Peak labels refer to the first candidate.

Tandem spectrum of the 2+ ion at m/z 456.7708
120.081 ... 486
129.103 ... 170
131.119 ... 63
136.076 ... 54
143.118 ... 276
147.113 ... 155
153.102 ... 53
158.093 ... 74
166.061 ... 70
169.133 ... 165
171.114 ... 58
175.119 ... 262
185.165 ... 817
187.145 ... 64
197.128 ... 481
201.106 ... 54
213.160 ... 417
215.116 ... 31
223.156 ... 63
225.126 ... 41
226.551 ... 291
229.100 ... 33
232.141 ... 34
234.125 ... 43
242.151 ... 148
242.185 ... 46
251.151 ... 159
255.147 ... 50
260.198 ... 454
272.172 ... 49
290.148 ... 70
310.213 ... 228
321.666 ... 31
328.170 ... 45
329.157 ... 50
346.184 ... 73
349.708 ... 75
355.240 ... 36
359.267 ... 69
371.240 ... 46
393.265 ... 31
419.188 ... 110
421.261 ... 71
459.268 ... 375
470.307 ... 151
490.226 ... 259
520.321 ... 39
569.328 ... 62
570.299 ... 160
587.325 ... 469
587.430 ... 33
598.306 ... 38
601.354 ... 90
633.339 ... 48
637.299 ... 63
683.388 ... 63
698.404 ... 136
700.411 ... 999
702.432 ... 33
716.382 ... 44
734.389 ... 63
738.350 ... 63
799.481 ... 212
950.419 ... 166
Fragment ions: [(175.12, "y1"), (272.17, "y2"), (371.24, "y3"), (470.31, "y4"), (601.35, "y5"), (698.40, "y6"), (349.71, "y6^2"), (158.09, "y1-NH3"), (255.15, "y2-NH3"), (197.13, "b2-H2O"), (187.15, "a2")]
Matches:
  LTPMVVPR - firm
PTMs: none
Molecular formula: C41H73N11O10S
Calculated mass: 911.5263 Da
Explained intensity: 15%
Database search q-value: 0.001
Order not shown by the fragments: L1-T2
Likely interfering peptide: GLLHPDTFAEDR, charge 3, m/z 457.56; its peaks: b2 171.11, y2 290.15, y3 419.19, y4 490.23, b6 633.34, y5 637.30, b7 734.39, y8 950.42

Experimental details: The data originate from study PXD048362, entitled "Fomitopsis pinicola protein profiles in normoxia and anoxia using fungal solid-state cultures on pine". The sample was sourced from Fomitopsis pinicola. Protein cleavage by trypsin. MS instrument: Orbitrap Exploris 480.